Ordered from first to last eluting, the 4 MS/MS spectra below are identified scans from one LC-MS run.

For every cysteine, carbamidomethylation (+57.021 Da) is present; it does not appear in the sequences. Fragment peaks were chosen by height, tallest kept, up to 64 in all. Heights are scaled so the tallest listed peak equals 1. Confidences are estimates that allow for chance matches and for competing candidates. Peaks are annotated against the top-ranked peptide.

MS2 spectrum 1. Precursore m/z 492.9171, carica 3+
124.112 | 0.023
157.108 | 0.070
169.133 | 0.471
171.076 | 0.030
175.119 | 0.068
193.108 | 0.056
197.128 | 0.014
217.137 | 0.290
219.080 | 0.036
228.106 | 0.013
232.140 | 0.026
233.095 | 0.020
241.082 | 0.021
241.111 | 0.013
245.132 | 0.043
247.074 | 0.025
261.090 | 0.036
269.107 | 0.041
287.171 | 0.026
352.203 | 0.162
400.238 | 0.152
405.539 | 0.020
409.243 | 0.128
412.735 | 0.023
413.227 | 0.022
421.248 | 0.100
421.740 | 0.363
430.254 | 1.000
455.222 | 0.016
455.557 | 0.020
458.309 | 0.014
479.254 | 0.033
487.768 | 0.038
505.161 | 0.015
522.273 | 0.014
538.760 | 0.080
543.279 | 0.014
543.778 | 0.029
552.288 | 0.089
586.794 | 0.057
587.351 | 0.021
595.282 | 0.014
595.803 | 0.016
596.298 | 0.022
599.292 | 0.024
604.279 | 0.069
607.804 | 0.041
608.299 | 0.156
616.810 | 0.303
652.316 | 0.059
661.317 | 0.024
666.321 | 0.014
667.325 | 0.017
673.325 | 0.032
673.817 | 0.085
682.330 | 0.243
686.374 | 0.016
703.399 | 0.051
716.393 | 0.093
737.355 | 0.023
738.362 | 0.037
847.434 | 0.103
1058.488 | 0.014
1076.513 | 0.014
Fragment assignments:
- 157.108: y1-H2O
- 175.119: y1
- 217.137: a2
- 232.140: y2
- 233.095: internal-ME-CO
- 245.132: b2
- 261.090: internal-ME
- 421.740: y7-NH3²⁺
- 430.254: y7²⁺
- 455.222: y11³⁺
- 455.557: y11³⁺ 13C
- 479.254: y8-NH3²⁺
- 487.768: y8²⁺
- 505.161: internal-MEED
- 543.279: y9-H2O²⁺
- 543.778: y9-NH3²⁺
- 552.288: y9²⁺
- 607.804: y10-H2O²⁺
- 608.299: y10-NH3²⁺
- 616.810: y10²⁺
- 673.325: y11-H2O²⁺
- 673.817: y11-NH3²⁺
- 682.330: y11²⁺
Best candidate: LMEEDPAFRRGR
How sure: 99%
Backbone bonds with an ion: 7 of 11
Protein: Kinesin-like protein KIF1C (KIF1C, O43896)
Taxon: Homo sapiens

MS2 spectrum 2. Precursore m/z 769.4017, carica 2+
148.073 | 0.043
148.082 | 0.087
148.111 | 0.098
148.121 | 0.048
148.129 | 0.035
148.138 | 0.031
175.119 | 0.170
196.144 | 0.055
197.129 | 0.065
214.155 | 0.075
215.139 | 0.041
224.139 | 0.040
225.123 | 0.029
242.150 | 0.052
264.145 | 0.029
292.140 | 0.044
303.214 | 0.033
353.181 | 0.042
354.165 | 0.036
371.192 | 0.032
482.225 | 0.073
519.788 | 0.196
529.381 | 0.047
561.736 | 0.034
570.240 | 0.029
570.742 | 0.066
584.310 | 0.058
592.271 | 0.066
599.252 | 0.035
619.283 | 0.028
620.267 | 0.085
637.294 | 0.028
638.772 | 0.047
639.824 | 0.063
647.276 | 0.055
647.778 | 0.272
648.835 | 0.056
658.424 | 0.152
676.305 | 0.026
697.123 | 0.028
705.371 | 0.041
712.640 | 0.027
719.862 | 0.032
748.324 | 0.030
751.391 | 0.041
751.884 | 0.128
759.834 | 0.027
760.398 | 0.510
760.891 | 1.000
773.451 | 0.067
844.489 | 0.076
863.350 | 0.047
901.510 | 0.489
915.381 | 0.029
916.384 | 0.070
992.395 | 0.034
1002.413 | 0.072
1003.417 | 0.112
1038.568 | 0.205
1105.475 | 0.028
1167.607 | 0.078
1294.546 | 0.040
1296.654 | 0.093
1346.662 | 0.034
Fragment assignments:
- 175.119: y1
- 214.155: a2
- 224.139: b2-H2O
- 225.123: b2-NH3
- 242.150: b2
- 303.214: y2
- 353.181: b3-H2O
- 354.165: b3-NH3
- 371.192: b3
- 482.225: b4-H2O
- 519.788: y9²⁺
- 529.381: y4
- 584.310: y10²⁺
- 619.283: b5-H2O
- 620.267: b5-NH3
- 637.294: b5
- 639.824: y11-H2O²⁺
- 648.835: y11²⁺
- 658.424: y5
- 676.305: b6-H2O
- 705.371: y12²⁺
- 748.324: b7-NH3
- 760.398: p-H2O²⁺
- 760.891: p-NH3²⁺
- 773.451: y6
- 844.489: y7
- 863.350: b8-NH3
- 901.510: y8
- 992.395: b9-NH3
- 1038.568: y9
- 1105.475: b10-NH3
- 1167.607: y10
- 1296.654: y11
- 1346.662: b12-NH3
Best candidate: QLEEHGADELLKR
How sure: 99%
Backbone bonds with an ion: 11 of 12

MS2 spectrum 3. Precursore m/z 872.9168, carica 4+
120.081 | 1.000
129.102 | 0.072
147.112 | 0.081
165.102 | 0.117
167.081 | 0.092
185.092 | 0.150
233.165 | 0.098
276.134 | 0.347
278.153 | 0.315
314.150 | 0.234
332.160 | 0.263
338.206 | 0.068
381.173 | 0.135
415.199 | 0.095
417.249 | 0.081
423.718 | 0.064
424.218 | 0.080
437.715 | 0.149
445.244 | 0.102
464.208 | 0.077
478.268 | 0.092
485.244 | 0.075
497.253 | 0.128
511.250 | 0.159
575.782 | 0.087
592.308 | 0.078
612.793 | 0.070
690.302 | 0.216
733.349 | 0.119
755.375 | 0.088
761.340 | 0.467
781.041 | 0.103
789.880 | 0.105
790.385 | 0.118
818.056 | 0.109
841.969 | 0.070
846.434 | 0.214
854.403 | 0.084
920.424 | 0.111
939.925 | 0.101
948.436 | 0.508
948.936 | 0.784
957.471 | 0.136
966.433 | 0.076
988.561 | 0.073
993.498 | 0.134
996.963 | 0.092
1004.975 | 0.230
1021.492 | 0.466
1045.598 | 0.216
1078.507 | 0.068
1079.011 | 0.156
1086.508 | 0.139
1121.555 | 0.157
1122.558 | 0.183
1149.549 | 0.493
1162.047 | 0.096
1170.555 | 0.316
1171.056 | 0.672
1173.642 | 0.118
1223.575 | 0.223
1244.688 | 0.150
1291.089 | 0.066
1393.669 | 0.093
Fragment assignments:
- 120.081: immonium F
- 129.102: y1-H2O
- 147.112: y1
- 167.081: internal-PS-H2O
- 185.092: internal-PS
- 276.134: internal-FQ
- 278.153: y2
- 314.150: internal-PSF-H2O
- 332.160: internal-PSF
- 381.173: b6²⁺
- 437.715: b7²⁺
- 445.244: internal-PSFL
- 464.208: b3
- 478.268: y4
- 511.250: b8²⁺
- 592.308: y5
- 690.302: b5
- 733.349: a6
- 755.375: y6
- 761.340: b6
- 789.880: y14²⁺
- 790.385: y14²⁺ 13C
- 854.403: y15²⁺
- 939.925: y17-NH3²⁺
- 948.436: y17²⁺
- 948.936: y17²⁺ 13C
- 957.471: y8
- 993.498: a8
- 1004.975: y18²⁺
- 1021.492: b8
- 1078.507: y19²⁺
- 1079.011: y19²⁺ 13C
- 1086.508: y9
- 1121.555: a9
- 1122.558: a9 13C
- 1149.549: b9
- 1162.047: y21-NH3²⁺
- 1170.555: y21²⁺
- 1171.056: y21²⁺ 13C
- 1223.575: y10
- 1393.669: y12
Best candidate: FRCPEALFQPSFLGMEANGIHETTYNSIMK
How sure: 99%
Backbone bonds with an ion: 20 of 29

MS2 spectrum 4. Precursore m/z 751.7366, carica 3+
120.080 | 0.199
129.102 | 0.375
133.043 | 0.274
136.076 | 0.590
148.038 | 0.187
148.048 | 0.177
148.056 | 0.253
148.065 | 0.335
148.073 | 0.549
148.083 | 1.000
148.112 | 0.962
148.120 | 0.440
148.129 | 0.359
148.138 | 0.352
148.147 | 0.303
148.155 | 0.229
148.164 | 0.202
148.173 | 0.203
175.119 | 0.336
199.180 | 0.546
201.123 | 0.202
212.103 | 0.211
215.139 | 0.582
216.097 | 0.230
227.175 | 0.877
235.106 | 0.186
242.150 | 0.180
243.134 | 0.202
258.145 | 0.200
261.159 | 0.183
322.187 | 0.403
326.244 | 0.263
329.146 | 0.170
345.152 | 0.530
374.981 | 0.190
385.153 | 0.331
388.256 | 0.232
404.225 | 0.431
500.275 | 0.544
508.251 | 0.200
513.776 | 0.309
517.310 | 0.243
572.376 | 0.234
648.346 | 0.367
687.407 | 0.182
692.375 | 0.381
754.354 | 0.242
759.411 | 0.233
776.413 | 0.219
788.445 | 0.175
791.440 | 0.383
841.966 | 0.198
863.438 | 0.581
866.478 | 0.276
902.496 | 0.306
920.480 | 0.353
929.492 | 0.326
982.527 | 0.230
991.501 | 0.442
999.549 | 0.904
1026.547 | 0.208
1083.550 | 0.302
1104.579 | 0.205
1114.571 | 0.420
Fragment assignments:
- 129.102: y1-H2O
- 199.180: a2
- 227.175: b2
- 258.145: y2-NH3
- 326.244: b3
- 329.146: internal-NVD
- 388.256: y3
- 500.275: y9²⁺
- 572.376: y5
- 687.407: y6
- 788.445: y7
- 902.496: y8
- 982.527: y9-NH3
- 999.549: y9
- 1114.571: y10
Best candidate: LLVLDEATANVDPNTDALIQK
How sure: 90%
Backbone bonds with an ion: 9 of 20

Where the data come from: The proteins underwent trypsin digestion. The instrument was Orbitrap Fusion.